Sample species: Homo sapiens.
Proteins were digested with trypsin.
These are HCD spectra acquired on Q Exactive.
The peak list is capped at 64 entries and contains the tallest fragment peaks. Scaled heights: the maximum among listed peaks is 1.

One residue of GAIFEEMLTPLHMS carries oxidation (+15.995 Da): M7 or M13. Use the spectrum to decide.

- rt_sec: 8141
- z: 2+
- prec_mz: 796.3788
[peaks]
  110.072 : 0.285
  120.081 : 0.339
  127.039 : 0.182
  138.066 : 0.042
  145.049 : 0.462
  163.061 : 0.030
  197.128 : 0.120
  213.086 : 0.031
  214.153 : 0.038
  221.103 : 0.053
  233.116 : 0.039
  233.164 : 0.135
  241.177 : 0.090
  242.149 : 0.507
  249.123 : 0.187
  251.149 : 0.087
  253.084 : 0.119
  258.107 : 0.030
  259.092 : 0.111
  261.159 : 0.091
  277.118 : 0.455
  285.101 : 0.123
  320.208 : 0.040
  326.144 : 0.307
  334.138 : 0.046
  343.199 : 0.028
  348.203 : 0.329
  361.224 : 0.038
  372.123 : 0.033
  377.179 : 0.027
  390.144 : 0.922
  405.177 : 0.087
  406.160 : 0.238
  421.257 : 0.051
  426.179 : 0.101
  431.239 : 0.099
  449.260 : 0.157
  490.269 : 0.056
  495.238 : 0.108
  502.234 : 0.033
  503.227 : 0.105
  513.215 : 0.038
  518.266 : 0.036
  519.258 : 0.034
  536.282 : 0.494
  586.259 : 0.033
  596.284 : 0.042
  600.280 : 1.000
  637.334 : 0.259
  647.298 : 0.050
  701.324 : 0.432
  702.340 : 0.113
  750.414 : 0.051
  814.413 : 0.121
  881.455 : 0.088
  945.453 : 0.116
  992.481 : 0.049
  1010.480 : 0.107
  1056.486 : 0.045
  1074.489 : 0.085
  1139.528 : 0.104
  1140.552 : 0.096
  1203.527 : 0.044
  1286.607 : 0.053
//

M13 is the modified position, so the peptide reads GAIFEEMLTPLHM[Oxidation]S. A modification at M13 accounts for y(3) at 390.144, y(5) at 600.280 and y(6) at 701.324, whereas one at M7 does not.

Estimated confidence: 98%
Matched peaks: y(5) 600.280; y(3) 390.144; b(3) 242.149; y(5)-CH4SO 536.282; int(FE) 277.118; y(6) 701.324; immonium F 120.081; int(PLH) 348.203; y(3)-CH4SO 326.144; immonium H 110.072; y(6)-CH4SO 637.334; int(FEE) 406.160; int(FE-CO) 249.123; int(IF-CO) 233.164; int(HM[Oxidation]) 285.101; y(7) 814.413; y(2) 253.084; y(8) 945.453; int(EE) 259.092; int(PLHM[Oxidation]) 495.238; y(4) 503.227; int(IF) 261.159; y(8)-CH4SO 881.455; int(LH) 251.149; y(9) 1074.489; y(11)-CH4SO 1286.607; y(7)-CH4SO 750.414; b(6) 647.298; b(9) 992.481; y(9)-H2O 1056.486; y(10) 1203.527; a(3) 214.153; b(5) 518.266